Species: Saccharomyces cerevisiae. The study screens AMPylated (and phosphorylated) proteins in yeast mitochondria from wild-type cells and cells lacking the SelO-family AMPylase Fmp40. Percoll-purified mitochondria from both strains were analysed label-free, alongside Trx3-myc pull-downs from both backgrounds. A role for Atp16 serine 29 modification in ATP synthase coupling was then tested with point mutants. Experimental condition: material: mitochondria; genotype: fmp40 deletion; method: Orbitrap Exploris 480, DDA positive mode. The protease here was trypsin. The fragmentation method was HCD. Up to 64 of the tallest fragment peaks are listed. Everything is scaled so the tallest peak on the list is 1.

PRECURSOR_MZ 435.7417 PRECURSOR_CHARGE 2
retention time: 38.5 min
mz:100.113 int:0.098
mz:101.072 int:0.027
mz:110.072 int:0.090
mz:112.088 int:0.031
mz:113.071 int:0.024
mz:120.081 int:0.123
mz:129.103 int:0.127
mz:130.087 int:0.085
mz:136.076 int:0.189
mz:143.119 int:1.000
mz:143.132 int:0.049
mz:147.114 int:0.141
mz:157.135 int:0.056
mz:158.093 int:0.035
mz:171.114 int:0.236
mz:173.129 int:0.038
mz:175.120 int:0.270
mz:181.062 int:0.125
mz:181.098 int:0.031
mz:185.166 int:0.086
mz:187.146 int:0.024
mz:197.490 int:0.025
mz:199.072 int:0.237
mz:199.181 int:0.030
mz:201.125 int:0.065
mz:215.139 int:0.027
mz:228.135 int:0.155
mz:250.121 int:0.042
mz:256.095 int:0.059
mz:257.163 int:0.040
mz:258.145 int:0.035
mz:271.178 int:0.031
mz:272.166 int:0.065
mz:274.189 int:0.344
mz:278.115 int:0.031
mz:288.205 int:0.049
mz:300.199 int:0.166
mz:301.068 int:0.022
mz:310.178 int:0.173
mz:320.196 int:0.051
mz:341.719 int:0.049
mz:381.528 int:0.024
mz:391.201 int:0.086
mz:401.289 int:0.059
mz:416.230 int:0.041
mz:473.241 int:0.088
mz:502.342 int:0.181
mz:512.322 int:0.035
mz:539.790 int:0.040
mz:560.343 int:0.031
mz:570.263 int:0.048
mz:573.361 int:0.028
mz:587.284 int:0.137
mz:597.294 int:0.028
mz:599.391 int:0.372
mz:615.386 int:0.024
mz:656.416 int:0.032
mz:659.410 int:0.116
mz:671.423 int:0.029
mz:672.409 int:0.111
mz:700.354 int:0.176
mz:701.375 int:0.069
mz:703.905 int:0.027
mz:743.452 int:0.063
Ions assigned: 147.114 -> y1 +K; 310.178 -> y2 +Y; 473.241 -> y3 +Y; 587.284 -> y4 +N; 171.114 -> b2 +GI; 129.103 -> y1-H2O; 130.087 -> y1-NH3; 570.263 -> y4-NH3; 143.119 -> a2; 391.201 -> int. LNY; 136.076 -> immonium Y
Possible peptides:
1. GILNYYK: very high
Theoretical neutral mass: 869.4647 Da
Matched intensity: 36%
Bonds covered: 5 of 6
Organism: Saccharomyces cerevisiae
Measured neutral mass: 869.469 Da
Order taken from the database: G1-I2